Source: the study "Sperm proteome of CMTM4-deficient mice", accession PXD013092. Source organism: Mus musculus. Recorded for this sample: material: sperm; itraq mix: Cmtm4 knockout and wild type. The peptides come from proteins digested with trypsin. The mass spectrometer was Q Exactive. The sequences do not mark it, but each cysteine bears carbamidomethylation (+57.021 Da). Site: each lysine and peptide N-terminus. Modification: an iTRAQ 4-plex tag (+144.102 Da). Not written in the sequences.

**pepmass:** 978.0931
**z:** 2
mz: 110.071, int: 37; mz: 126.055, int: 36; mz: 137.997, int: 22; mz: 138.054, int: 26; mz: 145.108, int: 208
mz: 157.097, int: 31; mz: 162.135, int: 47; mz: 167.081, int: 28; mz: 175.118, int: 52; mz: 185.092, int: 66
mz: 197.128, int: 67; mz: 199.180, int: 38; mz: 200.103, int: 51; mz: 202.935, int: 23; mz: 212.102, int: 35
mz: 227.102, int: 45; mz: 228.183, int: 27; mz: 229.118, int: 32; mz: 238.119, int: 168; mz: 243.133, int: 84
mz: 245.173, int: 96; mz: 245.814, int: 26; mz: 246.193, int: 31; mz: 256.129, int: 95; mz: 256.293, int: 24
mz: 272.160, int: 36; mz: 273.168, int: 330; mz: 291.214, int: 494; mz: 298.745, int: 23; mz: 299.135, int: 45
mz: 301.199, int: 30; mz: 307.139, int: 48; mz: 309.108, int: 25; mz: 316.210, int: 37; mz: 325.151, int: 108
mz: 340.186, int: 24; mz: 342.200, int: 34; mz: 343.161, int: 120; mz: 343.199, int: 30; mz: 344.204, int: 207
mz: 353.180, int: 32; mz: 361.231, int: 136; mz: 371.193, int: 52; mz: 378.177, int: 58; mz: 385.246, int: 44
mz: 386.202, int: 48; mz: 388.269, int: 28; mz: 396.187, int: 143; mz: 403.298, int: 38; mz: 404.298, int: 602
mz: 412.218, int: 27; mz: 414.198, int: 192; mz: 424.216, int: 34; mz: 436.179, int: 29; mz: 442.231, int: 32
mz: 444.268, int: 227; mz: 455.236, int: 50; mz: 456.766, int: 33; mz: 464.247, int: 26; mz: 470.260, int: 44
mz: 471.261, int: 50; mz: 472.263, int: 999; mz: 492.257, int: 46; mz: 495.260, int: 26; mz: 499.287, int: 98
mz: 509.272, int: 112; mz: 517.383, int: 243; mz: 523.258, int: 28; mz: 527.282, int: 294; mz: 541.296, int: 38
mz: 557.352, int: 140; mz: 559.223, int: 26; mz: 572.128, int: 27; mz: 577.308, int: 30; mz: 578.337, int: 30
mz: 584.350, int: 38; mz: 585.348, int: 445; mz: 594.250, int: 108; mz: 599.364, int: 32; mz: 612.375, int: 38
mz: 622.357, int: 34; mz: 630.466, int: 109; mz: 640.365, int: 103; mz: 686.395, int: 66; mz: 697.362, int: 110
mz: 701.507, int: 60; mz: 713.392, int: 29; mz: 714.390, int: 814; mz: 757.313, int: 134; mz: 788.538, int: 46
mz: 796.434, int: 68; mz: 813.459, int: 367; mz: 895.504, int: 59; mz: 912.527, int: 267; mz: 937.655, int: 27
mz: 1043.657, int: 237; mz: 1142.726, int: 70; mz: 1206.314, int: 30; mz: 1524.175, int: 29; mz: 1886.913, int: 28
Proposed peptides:
  QAQIEVVPSASALIIK - high, 99%
Modifications: only the fixed ones; Mass error: +0.5 ppm; Share of listed intensity explained: 76%; Protein: Large ribosomal subunit protein uL11 (Rpl12, P35979); Position in protein: 68-83; Protein's organism: Mus musculus
Labelled peaks:
ion	m/z
b3	472.263
b5	714.390
y2	404.298
y1	291.214
b4	585.348
b6	813.459
b1	273.168
int PSASAL	527.282
b7	912.527
y3	517.383
y9	1043.657
a3	444.268
intact tag	145.108
b2	344.204
int PSASA	414.198
int PSA-H2O	238.119
a4	557.352
int PSAS	343.161
b5-NH3	697.362
y4	630.466
a1	245.173
int PSA	256.129
int IE	243.133
y10	1142.726
b6-NH3	796.434
int VP	197.128
a5	686.395
int PS	185.092
y5	701.507
b7-NH3	895.504
int QIE	371.193
int AQ	200.103
b3-NH3	455.236
y6	788.538
int SALI	385.246
int QIEV	470.260
a2	316.210
int SAL	272.160
int IEV	342.200
int EV	229.118
int QIE-H2O	353.180
int AQIE	442.231
int PS-CO	157.097
int ASAL	343.199
int PS-H2O	167.081